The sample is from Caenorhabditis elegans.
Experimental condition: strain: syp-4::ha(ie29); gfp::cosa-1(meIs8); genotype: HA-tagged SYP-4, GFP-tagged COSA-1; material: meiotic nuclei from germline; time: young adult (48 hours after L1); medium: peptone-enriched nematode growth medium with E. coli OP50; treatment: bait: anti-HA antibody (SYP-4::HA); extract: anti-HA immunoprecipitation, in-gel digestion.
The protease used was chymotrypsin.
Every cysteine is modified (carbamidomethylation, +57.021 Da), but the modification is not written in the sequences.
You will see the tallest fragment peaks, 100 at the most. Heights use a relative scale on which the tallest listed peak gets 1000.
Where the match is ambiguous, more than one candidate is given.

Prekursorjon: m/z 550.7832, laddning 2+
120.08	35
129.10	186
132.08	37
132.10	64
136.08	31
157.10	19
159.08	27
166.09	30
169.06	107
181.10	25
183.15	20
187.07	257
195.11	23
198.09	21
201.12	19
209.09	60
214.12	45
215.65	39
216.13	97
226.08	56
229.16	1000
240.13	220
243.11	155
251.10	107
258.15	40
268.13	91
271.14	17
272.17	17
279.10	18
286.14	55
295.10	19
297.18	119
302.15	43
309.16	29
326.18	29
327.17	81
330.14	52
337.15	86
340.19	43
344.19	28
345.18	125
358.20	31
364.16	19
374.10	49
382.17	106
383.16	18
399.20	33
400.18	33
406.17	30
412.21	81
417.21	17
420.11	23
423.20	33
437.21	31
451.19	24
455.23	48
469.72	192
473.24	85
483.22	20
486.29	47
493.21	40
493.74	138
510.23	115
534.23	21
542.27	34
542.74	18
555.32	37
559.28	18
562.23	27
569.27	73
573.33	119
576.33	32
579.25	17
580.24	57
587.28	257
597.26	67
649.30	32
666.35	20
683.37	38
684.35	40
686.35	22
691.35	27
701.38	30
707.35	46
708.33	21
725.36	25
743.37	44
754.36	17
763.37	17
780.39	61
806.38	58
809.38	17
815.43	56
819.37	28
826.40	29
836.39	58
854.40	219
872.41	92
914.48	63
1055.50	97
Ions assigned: [(129.10, "internal GV-CO"), (132.10, "y1"), (157.10, "internal GV"), (159.08, "a2"), (169.06, "b2-H2O"), (187.07, "b2"), (214.12, "internal VN"), (216.13, "internal SK"), (229.16, "y2"), (243.11, "internal NQ"), (258.15, "a3"), (268.13, "b3-H2O"), (271.14, "internal GVN"), (286.14, "b3"), (326.18, "internal QSK-H2O"), (327.17, "internal SKE-H2O"), (330.14, "internal NQS"), (340.19, "y3-H2O"), (344.19, "internal QSK"), (345.18, "internal SKE"), (358.20, "y3"), (382.17, "b4-H2O"), (383.16, "b4-NH3"), (399.20, "internal GVNQ"), (400.18, "b4"), (473.24, "internal QSKE"), (486.29, "y4"), (510.23, "b5-H2O"), (542.27, "precursor-NH3++"), (555.32, "y5-H2O"), (573.33, "y5"), (597.26, "b6-H2O"), (683.37, "y6-H2O"), (701.38, "y6"), (725.36, "b7-H2O"), (743.37, "b7"), (815.43, "y7"), (854.40, "b8-H2O"), (872.41, "b8")]
Rank 1: EGVNQSKEPL, 99%
PTMs: none
Elemental formula: C46H77N13O18
Bond coverage: 8 of 9
Organism: Caenorhabditis elegans
Neutral mass: 1099.552 Da
Residues the ladder does not order: E1-G2